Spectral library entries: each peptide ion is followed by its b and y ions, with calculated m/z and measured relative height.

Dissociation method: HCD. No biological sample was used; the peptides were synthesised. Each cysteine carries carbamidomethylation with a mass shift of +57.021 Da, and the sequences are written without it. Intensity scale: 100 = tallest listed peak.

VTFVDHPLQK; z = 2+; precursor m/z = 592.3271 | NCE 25
(147.1128,15) [y1],
(201.1234,35) [b2],
(275.1714,8) [y2],
(348.1918,12) [b3],
(369.2007,1) [y6++],
(388.2554,3) [y3],
(418.7349,6) [y7++],
(447.2602,5) [b4],
(485.3082,38) [y4],
(492.2691,100) [y8++],
(519.2744,2) [b9++],
(542.7929,71) [y9++],
(562.2871,8) [b5],
(622.3671,25) [y5],
(699.3461,17) [b6],
(737.3940,42) [y6],
(836.4625,34) [y7],
(909.4828,7) [b8],
(983.5309,65) [y8],
(1037.5415,13) [b9],
(1084.5786,10) [y9]

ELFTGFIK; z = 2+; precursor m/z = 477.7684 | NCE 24
(147.1128,18) [y1],
(243.1339,19) [b2],
(260.1969,11) [y2],
(283.1708,1) [y5++],
(356.7050,52) [y6++],
(390.2024,1) [b3],
(407.2653,5) [y3],
(413.2471,3) [y7++],
(464.2867,71) [y4],
(565.3344,89) [y5],
(712.4028,100) [y6],
(825.4869,4) [y7]

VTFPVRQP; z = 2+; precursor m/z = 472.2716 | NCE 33
(201.1234,12) [b2],
(298.6794,38) [y5++],
(372.2136,8) [y6++],
(400.2303,11) [y3],
(499.2987,18) [y4],
(596.3515,100) [y5],
(743.4199,35) [y6],
(844.4676,11) [y7]

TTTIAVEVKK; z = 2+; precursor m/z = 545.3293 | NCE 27
(147.1128,11) [y1],
(203.1026,47) [b2],
(275.2078,8) [y2],
(304.1503,11) [b3],
(374.2762,8) [y3],
(417.2344,4) [b4],
(444.2816,44) [y8++],
(488.2715,5) [b5],
(494.8055,15) [y9++],
(503.3188,10) [y4],
(587.3399,1) [b6],
(602.3872,26) [y5],
(673.4243,84) [y6],
(716.3825,1) [b7],
(786.5084,39) [y7],
(887.5560,100) [y8],
(988.6037,4) [y9]

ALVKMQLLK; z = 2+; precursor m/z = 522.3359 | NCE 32
(147.1128,50) [y1],
(185.1284,89) [b2],
(260.1969,23) [y2],
(284.1969,10) [b3],
(336.1991,7) [b6++],
(373.2809,10) [y3],
(380.7411,23) [y6++],
(392.7411,3) [b7++],
(412.2918,2) [b4],
(430.2753,57) [y7++],
(486.8174,25) [y8++],
(501.3395,8) [y4],
(543.3323,7) [b5],
(632.3800,73) [y5],
(671.3909,30) [b6],
(760.4750,100) [y6],
(784.4750,37) [b7],
(859.5434,85) [y7],
(897.5590,11) [b8],
(972.6274,3) [y8]

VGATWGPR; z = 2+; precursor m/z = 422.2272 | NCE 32
(157.0972,37) [b2],
(175.1190,17) [y1],
(228.1343,10) [b3],
(258.1399,2) [y4++],
(272.1717,6) [y2],
(308.6637,2) [y5++],
(329.1932,30) [y3],
(515.2725,38) [y4],
(616.3202,31) [y5],
(687.3573,29) [y6],
(744.3787,100) [y7]

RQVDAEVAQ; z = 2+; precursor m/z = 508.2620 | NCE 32
(147.0764,68) [y1],
(218.1135,41) [y2],
(285.1670,1) [b2],
(317.1819,1) [y3],
(350.1747,2) [b6++],
(384.2354,2) [b3],
(499.2623,16) [b4],
(570.2994,9) [b5],
(699.3420,100) [b6],
(798.4105,49) [b7],
(869.4476,42) [b8]

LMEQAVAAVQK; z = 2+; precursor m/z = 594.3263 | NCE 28
(147.1128,14) [y1],
(245.1318,40) [b2],
(275.1714,14) [y2],
(374.1744,16) [b3],
(374.2398,13) [y3],
(407.7427,4) [y8++],
(445.2769,21) [y4],
(472.2640,6) [y9++],
(502.2330,6) [b4],
(516.3140,54) [y5],
(537.7842,7) [y10++],
(573.2701,10) [b5],
(615.3824,49) [y6],
(672.3385,3) [b6],
(686.4196,63) [y7],
(743.3756,2) [b7],
(814.4781,43) [y8],
(943.5208,100) [y9],
(1074.5612,15) [y10]

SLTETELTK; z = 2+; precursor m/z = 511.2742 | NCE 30
(147.1128,6) [y1],
(201.1234,33) [b2],
(248.1605,9) [y2],
(302.1711,5) [b3],
(361.2445,8) [y3],
(411.2162,6) [y7++],
(490.2871,5) [y4],
(591.3348,26) [y5],
(720.3774,21) [y6],
(821.4251,100) [y7]

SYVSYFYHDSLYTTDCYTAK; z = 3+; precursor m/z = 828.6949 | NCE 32
(147.1128,10) [y1],
(218.1499,12) [y2],
(251.1026,100) [b2],
(319.1976,18) [y3],
(350.1711,16) [b3],
(429.6867,1) [y7++],
(437.2031,3) [b4],
(482.2609,11) [y4],
(600.2664,1) [b5],
(625.2617,2) [b10++],
(642.2916,25) [y5],
(747.3348,1) [b6],
(757.3185,21) [y6],
(763.3353,4) [b12++],
(787.8432,21) [y13++],
(858.3662,28) [y7],
(869.3749,9) [y14++],
(942.9091,7) [y15++],
(959.4139,38) [y8],
(1024.4408,7) [y16++],
(1047.4570,1) [b8],
(1067.9568,20) [y17++],
(1117.4910,17) [y18++],
(1122.4772,26) [y9],
(1162.4840,4) [b9],
(1235.5613,6) [y10],
(1249.5160,9) [b10],
(1322.5933,11) [y11],
(1362.6001,6) [b11],
(1437.6202,16) [y12],
(1574.6792,10) [y13],
(1737.7424,3) [y14]